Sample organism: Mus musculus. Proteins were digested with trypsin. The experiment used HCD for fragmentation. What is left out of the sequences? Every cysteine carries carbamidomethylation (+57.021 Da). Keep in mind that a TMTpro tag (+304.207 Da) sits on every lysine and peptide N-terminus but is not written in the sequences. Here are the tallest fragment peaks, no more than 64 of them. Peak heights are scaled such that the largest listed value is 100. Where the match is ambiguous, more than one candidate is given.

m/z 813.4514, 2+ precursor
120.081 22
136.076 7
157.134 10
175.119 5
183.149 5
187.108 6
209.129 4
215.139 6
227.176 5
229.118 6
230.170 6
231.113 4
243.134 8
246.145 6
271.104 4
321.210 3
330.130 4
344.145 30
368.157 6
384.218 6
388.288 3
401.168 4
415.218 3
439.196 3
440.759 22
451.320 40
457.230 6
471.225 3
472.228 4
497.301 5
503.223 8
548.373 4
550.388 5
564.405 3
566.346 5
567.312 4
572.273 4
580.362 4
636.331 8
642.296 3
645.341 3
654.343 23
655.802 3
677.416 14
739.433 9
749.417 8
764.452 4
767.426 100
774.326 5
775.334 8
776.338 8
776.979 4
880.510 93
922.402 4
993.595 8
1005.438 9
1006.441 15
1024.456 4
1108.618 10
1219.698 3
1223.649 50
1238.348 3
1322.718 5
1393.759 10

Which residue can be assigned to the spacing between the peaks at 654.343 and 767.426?
Observed difference: 113.083. Matching residue: leucine or isoleucine (L/I). Residue mass: 113.084.

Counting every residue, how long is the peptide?
Its length is 12 residues.

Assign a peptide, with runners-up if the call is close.
DFSLILDDVAIT (0.99)

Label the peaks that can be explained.
b2+ 567.312
b3+ 654.343
b4+ 767.426
b5+ 880.510
b6+ 993.595
b7+ 1108.618
b8+ 1223.649
b9+ 1322.718
b10+ 1393.759
y2-H2O+ 215.139
b3-H2O+ 636.331
b4-H2O+ 749.417
a4+ 739.433
int(LI) 227.176
int(LD) 229.118
int(DDV) 330.130
int(LDD) 344.145
int(DDVA) 401.168
int(ILDD) 457.230
imm F 120.081